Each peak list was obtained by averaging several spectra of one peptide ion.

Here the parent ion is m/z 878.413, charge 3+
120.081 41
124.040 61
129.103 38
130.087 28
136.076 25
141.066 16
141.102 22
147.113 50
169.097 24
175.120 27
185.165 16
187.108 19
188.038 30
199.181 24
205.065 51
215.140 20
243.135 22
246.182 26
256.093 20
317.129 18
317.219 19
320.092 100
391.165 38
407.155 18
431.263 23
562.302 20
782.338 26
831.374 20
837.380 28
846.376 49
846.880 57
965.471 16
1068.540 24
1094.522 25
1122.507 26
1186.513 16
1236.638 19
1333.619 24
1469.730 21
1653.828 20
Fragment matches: imm F = 120.081, y(1)-H2O = 129.103, y(1)-NH3 = 130.087, imm Y = 136.076, b(2)-CH4SO = 141.066, int(PA-CO) = 141.102, y(1) = 147.113, int(PA) = 169.097, b(2) = 205.065, int(TL) = 215.140, int(IE) = 243.135, y(2) = 246.182, b(3)-CH4SO = 256.093, int(MNA) = 317.129, y(3) = 317.219, b(3) = 320.092, y(4) = 431.263, y(5) = 562.302, y(9) = 1068.540, b(11)-CH4SO = 1122.507, b(11) = 1186.513, y(11) = 1236.638, b(13)-CH4SO = 1333.619
Proposed sequence: GM[+15.9949]DVLEFGGIEPNPAYETLMNAVK with a sodium ion in place of a proton (+21.982 Da) (unlocalised)
Confidence in the match: 0.90
Source protein: NADPH-dependent aldehyde reductase YqhD (yqhD, Q46856)
Residues: 56-79
Organism: Escherichia coli

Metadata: The specimen is from Escherichia coli. Precursors were fragmented using HCD.